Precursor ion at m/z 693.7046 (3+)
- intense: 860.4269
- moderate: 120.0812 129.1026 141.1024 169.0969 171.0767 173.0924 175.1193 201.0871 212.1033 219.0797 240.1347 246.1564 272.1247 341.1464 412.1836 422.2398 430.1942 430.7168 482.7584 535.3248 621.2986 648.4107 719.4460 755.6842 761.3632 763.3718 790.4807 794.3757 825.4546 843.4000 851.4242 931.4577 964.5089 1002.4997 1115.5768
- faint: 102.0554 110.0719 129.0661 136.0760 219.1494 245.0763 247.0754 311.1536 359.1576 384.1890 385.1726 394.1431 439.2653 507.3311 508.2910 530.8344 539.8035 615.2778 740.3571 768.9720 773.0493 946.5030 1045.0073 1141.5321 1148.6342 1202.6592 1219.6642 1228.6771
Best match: AEASAPGPGLLLAAPAAPYDAR
Probability correct: 99%
PTMs: none; Chemical formula: C93H147N25O29; Protein match: Chromobox protein homolog 6 (CBX6, O95503); Residues: 250-271; Taxon: Homo sapiens
Identified fragments: immonium E at 102.06, immonium Y at 136.08, internal AP-CO at 141.10, internal AP at 169.10, a_2 at 173.09, y_1 at 175.12, b_2 at 201.09, internal GPG at 212.10, internal AAP at 240.13, y_2 at 246.16, b_3 at 272.12, y_5++ at 311.15, b_4-H2O at 341.15, b_4 at 359.16, b_5-H2O at 412.18, internal PGPGL at 422.24, b_5 at 430.19, y_8++ at 430.72, internal PGPGLL at 535.32, internal PAAPYD at 615.28, y_5 at 621.30, y_7 at 763.37, y_17++ at 825.45, y_8-NH3 at 843.40, b_10 at 851.42, y_8 at 860.43, y_9 at 931.46, b_11-H2O at 946.50, b_11 at 964.51, y_10 at 1002.50, y_11 at 1115.58, b_13 at 1148.63, b_14 at 1219.66, y_12 at 1228.68

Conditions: Sample organism: Homo sapiens. Recorded for this sample: strain: U2OS; material: cells; method: Q Exactive HF; fraction: F4. Digest: trypsin. Fragmentation: HCD.